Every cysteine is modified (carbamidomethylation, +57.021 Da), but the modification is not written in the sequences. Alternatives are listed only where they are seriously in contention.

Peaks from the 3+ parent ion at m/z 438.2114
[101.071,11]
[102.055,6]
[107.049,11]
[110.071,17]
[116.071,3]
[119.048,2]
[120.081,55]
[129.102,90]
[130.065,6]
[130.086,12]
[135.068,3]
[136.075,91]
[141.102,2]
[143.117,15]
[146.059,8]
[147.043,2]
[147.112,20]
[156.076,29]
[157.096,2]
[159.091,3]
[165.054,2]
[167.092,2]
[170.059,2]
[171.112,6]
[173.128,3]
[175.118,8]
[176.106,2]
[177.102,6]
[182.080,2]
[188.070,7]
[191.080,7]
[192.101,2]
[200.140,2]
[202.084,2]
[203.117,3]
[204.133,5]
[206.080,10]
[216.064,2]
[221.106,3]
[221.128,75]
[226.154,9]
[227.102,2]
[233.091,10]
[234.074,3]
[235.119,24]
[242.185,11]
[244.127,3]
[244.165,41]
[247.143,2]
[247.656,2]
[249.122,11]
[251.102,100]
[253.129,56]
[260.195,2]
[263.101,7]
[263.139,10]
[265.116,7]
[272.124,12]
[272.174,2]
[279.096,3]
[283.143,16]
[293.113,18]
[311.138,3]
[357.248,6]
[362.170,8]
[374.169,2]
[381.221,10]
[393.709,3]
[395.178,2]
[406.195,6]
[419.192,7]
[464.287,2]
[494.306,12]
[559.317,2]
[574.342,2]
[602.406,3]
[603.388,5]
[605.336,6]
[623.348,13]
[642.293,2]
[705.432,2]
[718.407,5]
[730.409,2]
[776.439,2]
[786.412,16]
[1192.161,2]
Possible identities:
1. DYTFYELKPH (99%)
Modified residues: none; Calculated mass: 1311.6136 Da; Mass error: -0.9 ppm; Explained intensity: 59%; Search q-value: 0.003; Protein: Unconventional myosin-Ia (Myo1a, O88329); Location: 67-76; Protein's organism: Mus musculus; Precursor neutral mass: 1311.612 Da; Order not fixed by the main ion series: D1-Y2, T3-F4
Interpreted peaks: 102.055: imm. E, 110.071: imm. H, 120.081: imm. F, 136.075: imm. Y, 156.076: y1+, 221.128: int TF-CO, 226.154: int KP, 235.119: y2-H2O+, 242.185: int LK, 247.656: y4++, 249.122: int TF, 251.102: a2+, 253.129: y2+, 265.116: int YT, 279.096: b2+, 283.143: int FY-CO, 293.113: int YE, 311.138: int FY, 381.221: y3+, 393.709: y6++, 406.195: int YEL, 494.306: y4+, 605.336: y5-H2O+, 623.348: y5+, 786.412: y6+

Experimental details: Species sampled: Mus musculus. The sample: material: intestinal crypt protein extract; treatment: circDmbt1 RNA probe pull-down; extract: biotin RNA probe pull-down eluate. Proteolytic enzyme: trypsin. The fragmentation method was HCD, and the measurements were made on Q Exactive.